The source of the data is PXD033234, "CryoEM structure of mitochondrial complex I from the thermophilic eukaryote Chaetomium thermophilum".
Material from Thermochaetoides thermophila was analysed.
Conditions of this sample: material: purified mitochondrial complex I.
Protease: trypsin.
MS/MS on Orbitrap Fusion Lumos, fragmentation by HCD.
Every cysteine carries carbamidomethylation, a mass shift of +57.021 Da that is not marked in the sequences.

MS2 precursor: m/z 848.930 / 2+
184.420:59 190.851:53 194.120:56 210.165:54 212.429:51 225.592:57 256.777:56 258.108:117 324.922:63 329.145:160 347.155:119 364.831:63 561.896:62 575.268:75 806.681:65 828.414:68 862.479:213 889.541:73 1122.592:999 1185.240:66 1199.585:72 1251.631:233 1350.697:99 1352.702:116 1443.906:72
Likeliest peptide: SSTAVEPYPGYELRK
Estimated confidence: 90%
Monoisotopic mass: 1695.8468 Da | Matched intensity: 65% | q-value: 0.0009 | Protein: NADH-ubiquinone oxidoreductase-like protein (CTHT_0046020, G0S9I6) | Organism: Chaetomium thermophilum | Neutral mass: 1695.845 Da | Peptide ends: one end was not made by the enzyme | Residues whose order the peaks leave open: S1-A4, P7-Y8, P9-K15
Identified fragments:
- b3-H2O, 258.11
- b4-H2O, 329.15
- b4, 347.16
- b6, 575.27
- y7, 862.48
- y9, 1122.59
- y10, 1251.63
- y11, 1350.70